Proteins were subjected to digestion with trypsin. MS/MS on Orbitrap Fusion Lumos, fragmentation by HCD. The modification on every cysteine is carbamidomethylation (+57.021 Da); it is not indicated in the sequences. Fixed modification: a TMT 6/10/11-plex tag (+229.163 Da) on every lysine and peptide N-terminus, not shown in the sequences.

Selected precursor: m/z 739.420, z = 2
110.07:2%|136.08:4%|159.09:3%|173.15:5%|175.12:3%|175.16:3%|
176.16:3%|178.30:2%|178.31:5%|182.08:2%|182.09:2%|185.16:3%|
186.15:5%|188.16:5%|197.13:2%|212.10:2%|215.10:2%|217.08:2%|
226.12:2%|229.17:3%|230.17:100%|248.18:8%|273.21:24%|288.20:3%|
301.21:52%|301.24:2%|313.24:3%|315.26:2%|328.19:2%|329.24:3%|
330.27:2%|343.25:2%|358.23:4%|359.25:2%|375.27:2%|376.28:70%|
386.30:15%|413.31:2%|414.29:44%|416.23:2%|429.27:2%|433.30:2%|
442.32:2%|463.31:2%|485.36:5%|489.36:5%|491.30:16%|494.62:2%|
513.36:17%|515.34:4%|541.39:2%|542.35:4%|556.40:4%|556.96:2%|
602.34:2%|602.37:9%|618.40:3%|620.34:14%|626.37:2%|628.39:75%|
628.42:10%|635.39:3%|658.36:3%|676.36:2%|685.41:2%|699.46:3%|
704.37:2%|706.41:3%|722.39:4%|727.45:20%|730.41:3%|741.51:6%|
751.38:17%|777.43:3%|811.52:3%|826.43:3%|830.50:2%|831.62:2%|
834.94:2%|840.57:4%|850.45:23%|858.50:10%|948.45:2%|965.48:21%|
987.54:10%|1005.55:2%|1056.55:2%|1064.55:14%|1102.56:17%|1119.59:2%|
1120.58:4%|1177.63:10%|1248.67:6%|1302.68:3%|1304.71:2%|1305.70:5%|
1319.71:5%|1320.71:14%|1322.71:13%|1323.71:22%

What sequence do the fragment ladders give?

Neutral mass 1476.825 Da (precursor m/z 739.420, 2+).

We read the y series from the C-terminus, starting from water plus a proton (19.018):
y1 376.28: +357.26 = K(+229.16)
y2 491.30: +115.02 = D
y3 620.34: +129.04 = E
y4 751.38: +131.04 = M
y5 850.45: +99.07 = V
y6 965.48: +115.03 = D
y7 1064.55: +99.07 = V
y8 1177.63: +113.08 = L/I
Whole peptide (MH+) minus the last y ion: 300.20 = A with the terminal +229.16

Starting from a proton (1.007), the b series reads from the N-terminus:
b1 301.21: +300.20 = A with the terminal +229.16
b2 414.29: +113.08 = L/I
b3 513.36: +99.07 = V
b4 628.39: +115.03 = D
b5 727.45: +99.06 = V
b6 858.50: +131.05 = M
b7 987.54: +129.04 = E
b8 1102.56: +115.02 = D
Subtracting water and the last b ion from MH+: 357.26 = K(+229.16)

Peptide match ALVDVMEDK; calc. mass 1476.826 Da. The steps do not tell L from I, so the letters chosen there are not shown by the ladders.

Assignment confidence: 0.99
Peaks accounted for:
376.28 → y1
491.30 → y2
620.34 → y3
751.38 → y4
850.45 → y5
965.48 → y6
1064.55 → y7
1177.63 → y8
301.21 → b1
414.29 → b2
513.36 → b3
628.39 → b4
727.45 → b5
858.50 → b6
987.54 → b7
1102.56 → b8
359.25 → y1-NH3
602.34 → y3-H2O
948.45 → y6-NH3
273.21 → a1
386.30 → a2
485.36 → a3
699.46 → a5
830.50 → a6
730.41 → parent-H2O++
215.10 → internal VD
328.19 → internal LVD
230.17 → intact tag